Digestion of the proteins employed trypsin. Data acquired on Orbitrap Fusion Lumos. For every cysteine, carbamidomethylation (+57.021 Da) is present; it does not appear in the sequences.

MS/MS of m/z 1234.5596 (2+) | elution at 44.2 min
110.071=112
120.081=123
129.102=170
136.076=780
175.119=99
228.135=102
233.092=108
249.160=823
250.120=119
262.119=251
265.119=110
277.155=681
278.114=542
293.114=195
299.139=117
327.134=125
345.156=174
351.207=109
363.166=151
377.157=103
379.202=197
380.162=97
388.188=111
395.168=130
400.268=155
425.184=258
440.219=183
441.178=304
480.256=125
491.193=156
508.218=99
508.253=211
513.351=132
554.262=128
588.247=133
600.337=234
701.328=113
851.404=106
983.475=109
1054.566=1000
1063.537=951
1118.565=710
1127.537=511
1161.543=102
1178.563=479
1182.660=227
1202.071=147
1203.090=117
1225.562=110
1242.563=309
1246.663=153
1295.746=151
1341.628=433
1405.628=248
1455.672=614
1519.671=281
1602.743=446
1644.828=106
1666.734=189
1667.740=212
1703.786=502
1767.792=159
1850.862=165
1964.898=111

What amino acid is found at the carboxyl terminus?
Lysine, i.e. K.

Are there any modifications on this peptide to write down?
Yes; oxidation on M15.

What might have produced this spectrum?
- IYYNFTFNYDGSCYM(ox)LRPK	99%

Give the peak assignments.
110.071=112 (unassigned)
120.081=123 (imm F)
129.102=170 (y_1-H2O)
136.076=780 (imm Y)
175.119=99 (unassigned)
228.135=102 (unassigned)
233.092=108 (unassigned)
249.160=823 (a_2)
250.120=119 (unassigned)
262.119=251 (unassigned)
265.119=110 (unassigned)
277.155=681 (b_2)
278.114=542 (unassigned)
293.114=195 (unassigned)
299.139=117 (unassigned)
327.134=125 (unassigned)
345.156=174 (int NFT-H2O)
351.207=109 (unassigned)
363.166=151 (int NFT)
377.157=103 (unassigned)
379.202=197 (unassigned)
380.162=97 (unassigned)
388.188=111 (unassigned)
395.168=130 (unassigned)
400.268=155 (y_3)
425.184=258 (int YNF)
440.219=183 (b_3)
441.178=304 (int YYN)
480.256=125 (unassigned)
491.193=156 (unassigned)
508.218=99 (unassigned)
508.253=211 (unassigned)
513.351=132 (y_4)
554.262=128 (b_4)
588.247=133 (int YYNF)
600.337=234 (unassigned)
701.328=113 (b_5)
851.404=106 (unassigned)
983.475=109 (y_7)
1054.566=1000 (unassigned)
1063.537=951 (y_9-CH4SO)
1118.565=710 (unassigned)
1127.537=511 (y_9)
1161.543=102 (unassigned)
1178.563=479 (y_10-CH4SO)
1182.660=227 (unassigned)
1202.071=147 (unassigned)
1203.090=117 (unassigned)
1225.562=110 (parent-H2O++)
1242.563=309 (y_10)
1246.663=153 (unassigned)
1295.746=151 (unassigned)
1341.628=433 (y_11-CH4SO)
1405.628=248 (y_11)
1455.672=614 (y_12-CH4SO)
1519.671=281 (y_12)
1602.743=446 (y_13-CH4SO)
1644.828=106 (unassigned)
1666.734=189 (y_13)
1667.740=212 (y_13 M+1)
1703.786=502 (y_14-CH4SO)
1767.792=159 (y_14)
1850.862=165 (y_15-CH4SO)
1964.898=111 (y_16-CH4SO)

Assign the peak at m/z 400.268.
The signal at m/z 400.268 is annotated y_3: the last 3 residues (RPK), charge 1+.